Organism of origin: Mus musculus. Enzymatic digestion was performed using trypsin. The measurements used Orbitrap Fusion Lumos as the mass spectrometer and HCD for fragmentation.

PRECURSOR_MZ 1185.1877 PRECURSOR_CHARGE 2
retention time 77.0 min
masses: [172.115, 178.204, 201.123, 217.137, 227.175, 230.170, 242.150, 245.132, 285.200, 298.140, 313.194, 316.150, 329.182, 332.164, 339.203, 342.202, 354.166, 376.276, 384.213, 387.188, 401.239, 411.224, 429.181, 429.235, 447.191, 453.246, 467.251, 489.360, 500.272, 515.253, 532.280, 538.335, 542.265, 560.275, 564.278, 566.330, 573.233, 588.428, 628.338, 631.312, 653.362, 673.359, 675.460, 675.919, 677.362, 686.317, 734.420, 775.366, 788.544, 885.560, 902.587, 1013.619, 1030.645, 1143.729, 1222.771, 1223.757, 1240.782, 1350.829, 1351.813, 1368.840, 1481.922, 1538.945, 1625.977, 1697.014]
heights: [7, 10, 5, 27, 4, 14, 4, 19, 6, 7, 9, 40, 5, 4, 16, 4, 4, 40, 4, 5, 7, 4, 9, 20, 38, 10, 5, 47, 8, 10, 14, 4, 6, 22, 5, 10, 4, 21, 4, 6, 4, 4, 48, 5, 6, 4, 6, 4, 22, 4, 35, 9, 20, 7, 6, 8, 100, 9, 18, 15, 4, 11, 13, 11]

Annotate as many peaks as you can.
y_1 +K(tmt): 376.276
y_2 +L: 489.360
y_3 +V: 588.428
y_4 +S: 675.460
y_5 +L: 788.544
y_6 +N: 902.587
y_7 +Q: 1030.645
y_8 +L: 1143.729
y_9 +P: 1240.782
y_10 +Q: 1368.840
y_11 +I: 1481.922
y_12 +G: 1538.945
y_13 +S: 1625.977
y_14 +A: 1697.014
b_2 +MI: 245.132
b_3 +S: 332.164
b_4 +D: 447.191
b_5 +L: 560.275
b_6 +I: 673.359
y_6-NH3: 885.560
y_7-NH3: 1013.619
y_9-H2O: 1222.771
y_9-NH3: 1223.757
y_10-H2O: 1350.829
y_10-NH3: 1351.813
y_10-H2O²⁺: 675.919
b_4-H2O: 429.181
b_5-H2O: 542.265
a_2: 217.137
a_5: 532.280
int. IS: 201.123
int. LI: 227.175
int. IQ: 242.150
int. ISD-H2O: 298.140
int. ISD: 316.150
int. IASG: 329.182
int. IQP: 339.203
int. DLI: 342.202
int. ISDL: 429.235
int. PLQN: 453.246
int. PLQNL: 566.330
int. PLQNLS: 653.362
intact tag: 230.170

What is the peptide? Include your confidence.
MISDLIASGIQPLQNLSVLK(tmt) [near certain, 99%]

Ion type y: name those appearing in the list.
y1, y2, y3, y4, y5, y6, y7, y8, y9, y10, y11, y12, y13 and y14.

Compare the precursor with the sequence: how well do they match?
That is an error of +0.2 ppm, since the calculated m/z is 1185.1874.

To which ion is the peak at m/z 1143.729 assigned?
m/z: 1143.729 | Ion: y_8 | Description: the last 8 residues (LQNLSVLK), charge 1+